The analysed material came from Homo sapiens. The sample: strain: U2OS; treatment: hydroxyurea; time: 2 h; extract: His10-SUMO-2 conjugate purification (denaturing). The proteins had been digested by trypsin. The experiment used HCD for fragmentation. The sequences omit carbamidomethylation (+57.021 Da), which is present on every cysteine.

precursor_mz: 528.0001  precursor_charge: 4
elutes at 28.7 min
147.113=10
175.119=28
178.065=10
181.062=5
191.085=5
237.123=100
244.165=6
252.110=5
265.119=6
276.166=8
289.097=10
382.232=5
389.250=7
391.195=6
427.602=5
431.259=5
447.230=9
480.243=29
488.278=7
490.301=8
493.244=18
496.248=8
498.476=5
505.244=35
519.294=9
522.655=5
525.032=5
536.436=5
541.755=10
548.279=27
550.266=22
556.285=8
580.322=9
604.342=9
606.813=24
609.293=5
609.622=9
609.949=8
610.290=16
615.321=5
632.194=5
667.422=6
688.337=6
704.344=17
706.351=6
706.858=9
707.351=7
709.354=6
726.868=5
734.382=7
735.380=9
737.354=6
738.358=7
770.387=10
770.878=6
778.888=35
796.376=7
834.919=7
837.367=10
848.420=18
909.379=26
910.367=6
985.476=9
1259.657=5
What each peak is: 175.119: y1 +R; 391.195: y3 +TD; 519.294: y4 +K; 734.382: y6 +TN; 848.420: y7 +N; 985.476: y8 +H; 493.244: y8²⁺; 550.266: y9²⁺ +N; 606.813: y10²⁺ +L; 706.858: y12²⁺ +SL; 735.380: y13²⁺ +G; 778.888: y14²⁺ +S; 265.119: b2 +TY; 615.321: y5-H2O; 541.755: y9-NH3²⁺; 726.868: y13-NH3²⁺; 770.387: y14-NH3²⁺; 237.123: a2; 252.110: int. NH; 289.097: int. CQ
Sequences that fit:
- TYCQSGSLLNHNTNKTDR, 99%
Modifications: only the fixed ones; Chemical formula: C85H137N29O32S; Error: +0.4 ppm; Intensity explained: 46%; Backbone bonds with an ion: 12 of 17; Species: Homo sapiens; Observed mass: 2107.971 Da; Order not fixed by the main ion series: T1-Y2, C3-Q4, S7-L8, T13-N14, T16-D17